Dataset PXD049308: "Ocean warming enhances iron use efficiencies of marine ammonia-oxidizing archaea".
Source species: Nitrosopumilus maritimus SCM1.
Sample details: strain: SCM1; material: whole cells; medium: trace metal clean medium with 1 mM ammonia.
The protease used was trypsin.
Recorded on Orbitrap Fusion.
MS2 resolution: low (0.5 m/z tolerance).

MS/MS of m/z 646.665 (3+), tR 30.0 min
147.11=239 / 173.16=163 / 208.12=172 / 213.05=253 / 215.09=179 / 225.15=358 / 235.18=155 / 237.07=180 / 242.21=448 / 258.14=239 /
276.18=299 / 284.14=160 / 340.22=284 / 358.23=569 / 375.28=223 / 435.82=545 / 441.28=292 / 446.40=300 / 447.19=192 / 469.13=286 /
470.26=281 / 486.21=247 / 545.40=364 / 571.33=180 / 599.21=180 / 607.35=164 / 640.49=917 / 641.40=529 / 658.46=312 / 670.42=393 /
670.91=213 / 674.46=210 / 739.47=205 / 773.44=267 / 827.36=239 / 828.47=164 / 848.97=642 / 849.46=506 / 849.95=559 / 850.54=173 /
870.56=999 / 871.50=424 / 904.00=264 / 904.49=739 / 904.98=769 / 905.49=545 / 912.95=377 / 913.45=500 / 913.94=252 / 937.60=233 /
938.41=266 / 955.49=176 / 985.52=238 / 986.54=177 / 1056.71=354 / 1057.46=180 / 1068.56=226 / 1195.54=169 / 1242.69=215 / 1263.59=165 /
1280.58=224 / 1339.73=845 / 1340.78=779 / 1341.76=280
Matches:
- IQGYHPWADPDIVAVEK (prob. 99%)
Molecular formula: C90H132N22O26
Calculated monoisotopic mass: 1936.9683 Da
Share of listed intensity explained: 51%
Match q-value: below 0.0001
Taxon: Nitrosopumilus maritimus
Neutral mass: 1936.973 Da
Fragment ions:
147.11=239 y1 / 173.16=163 n/a / 208.12=172 n/a / 213.05=253 n/a / 215.09=179 n/a / 225.15=358 b2-NH3 / 235.18=155 n/a / 237.07=180 n/a / 242.21=448 b2 / 258.14=239 y2-H2O /
276.18=299 y2 / 284.14=160 n/a / 340.22=284 n/a / 358.23=569 y3-NH3 / 375.28=223 y3 / 435.82=545 y8²⁺ / 441.28=292 n/a / 446.40=300 y4 / 447.19=192 n/a / 469.13=286 n/a /
470.26=281 n/a / 486.21=247 n/a / 545.40=364 y5 / 571.33=180 a5 / 599.21=180 b5 / 607.35=164 n/a / 640.49=917 n/a / 641.40=529 n/a / 658.46=312 y6 / 670.42=393 y12²⁺ /
670.91=213 n/a / 674.46=210 n/a / 739.47=205 n/a / 773.44=267 y7 or b14-H2O²⁺ / 827.36=239 n/a / 828.47=164 n/a / 848.97=642 y15²⁺ / 849.46=506 n/a / 849.95=559 n/a / 850.54=173 n/a /
870.56=999 y8 / 871.50=424 y8 M+1 / 904.00=264 y16-H2O²⁺ / 904.49=739 n/a / 904.98=769 n/a / 905.49=545 n/a / 912.95=377 n/a / 913.45=500 y16²⁺ / 913.94=252 n/a / 937.60=233 n/a /
938.41=266 n/a / 955.49=176 n/a / 985.52=238 y9 / 986.54=177 y9 M+1 / 1056.71=354 y10 / 1057.46=180 n/a / 1068.56=226 b9 / 1195.54=169 n/a / 1242.69=215 y11 / 1263.59=165 b11-NH3 /
1280.58=224 b11 / 1339.73=845 y12 / 1340.78=779 y12 M+1 / 1341.76=280 n/a